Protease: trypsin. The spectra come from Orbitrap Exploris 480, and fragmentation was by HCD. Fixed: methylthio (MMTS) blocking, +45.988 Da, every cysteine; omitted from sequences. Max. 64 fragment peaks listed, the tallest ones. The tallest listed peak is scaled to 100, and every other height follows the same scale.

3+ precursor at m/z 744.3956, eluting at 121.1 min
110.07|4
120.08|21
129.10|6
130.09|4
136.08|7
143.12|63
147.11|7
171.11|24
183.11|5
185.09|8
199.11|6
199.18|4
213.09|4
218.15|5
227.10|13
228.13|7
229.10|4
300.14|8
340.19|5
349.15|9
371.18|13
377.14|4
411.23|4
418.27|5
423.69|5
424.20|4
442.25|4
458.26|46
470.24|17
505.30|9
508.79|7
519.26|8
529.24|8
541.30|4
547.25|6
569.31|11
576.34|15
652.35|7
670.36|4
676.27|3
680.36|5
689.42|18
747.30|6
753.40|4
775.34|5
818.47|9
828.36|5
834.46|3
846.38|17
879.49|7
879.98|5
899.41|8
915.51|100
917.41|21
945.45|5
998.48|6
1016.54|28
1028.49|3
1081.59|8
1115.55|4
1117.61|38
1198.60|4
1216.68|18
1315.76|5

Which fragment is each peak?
[(147.11, "y1"), (218.15, "y2"), (418.27, "y4"), (505.30, "y5"), (576.34, "y6"), (689.42, "y7"), (818.47, "y8"), (915.51, "y9"), (458.26, "y9²⁺"), (508.79, "y10²⁺"), (1117.61, "y11"), (1216.68, "y12"), (1315.76, "y13"), (171.11, "b2"), (228.13, "b3"), (129.10, "y1-H2O"), (130.09, "y1-NH3"), (834.46, "y17-H2O²⁺"), (529.24, "b6-NH3"), (828.36, "b9-NH3"), (899.41, "b10-NH3"), (998.48, "b11-NH3"), (1198.60, "b13-NH3"), (143.12, "a2"), (199.11, "internal TP"), (227.10, "internal PE"), (229.10, "internal PM"), (300.14, "internal PMA"), (340.19, "internal PEI"), (371.18, "internal PMAA"), (411.23, "internal PEIA"), (470.24, "internal PMAAV"), (569.31, "internal PMAAVV"), (120.08, "imm. F")]

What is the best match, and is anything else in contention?
  GIGNGFPMAAVVTTPEIASSLAK (confidence 99%)

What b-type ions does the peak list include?
b2 and b3.